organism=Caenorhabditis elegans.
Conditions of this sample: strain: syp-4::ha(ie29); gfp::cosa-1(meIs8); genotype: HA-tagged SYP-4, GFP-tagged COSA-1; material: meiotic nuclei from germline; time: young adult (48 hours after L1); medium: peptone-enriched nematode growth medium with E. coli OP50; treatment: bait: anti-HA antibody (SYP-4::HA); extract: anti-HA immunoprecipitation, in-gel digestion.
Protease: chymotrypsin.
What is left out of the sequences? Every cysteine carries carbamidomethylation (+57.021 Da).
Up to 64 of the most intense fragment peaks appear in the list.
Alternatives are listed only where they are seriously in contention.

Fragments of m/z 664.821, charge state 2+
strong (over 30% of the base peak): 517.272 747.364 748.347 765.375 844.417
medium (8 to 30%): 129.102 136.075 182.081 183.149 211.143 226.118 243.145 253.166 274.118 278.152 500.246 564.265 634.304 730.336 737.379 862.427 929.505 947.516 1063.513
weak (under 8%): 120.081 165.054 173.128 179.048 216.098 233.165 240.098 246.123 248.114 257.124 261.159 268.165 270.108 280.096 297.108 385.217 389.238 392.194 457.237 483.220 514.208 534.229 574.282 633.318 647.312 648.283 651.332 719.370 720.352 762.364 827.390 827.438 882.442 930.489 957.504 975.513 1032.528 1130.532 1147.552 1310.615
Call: QHRTQNPIGDY (confidence 99%)
Mods: none
Monoisotopic mass: 1327.6269 Da
Bond coverage: 7 of 10
Species: Caenorhabditis elegans
Measured neutral mass: 1327.627 Da
Residues whose order the peaks leave open: Q1-H2, R3-Q5
Peak annotations:
m/z 136.08: Y immonium
m/z 182.08: y1
m/z 183.15: int(PI-CO)
m/z 211.14: int(PI)
m/z 248.11: b2-H2O
m/z 268.17: int(PIG)
m/z 297.11: y2
m/z 564.27: y5
m/z 574.28: b10++
m/z 633.32: b5-H2O
m/z 634.30: b5-NH3
m/z 651.33: b5
m/z 737.38: a6
m/z 747.36: b6-H2O
m/z 748.35: b6-NH3
m/z 765.38: b6
m/z 844.42: b7-H2O
m/z 862.43: b7
m/z 947.52: a8
m/z 957.50: b8-H2O
m/z 975.51: b8
m/z 1032.53: b9
m/z 1063.51: y9
m/z 1130.53: b10-NH3
m/z 1147.55: b10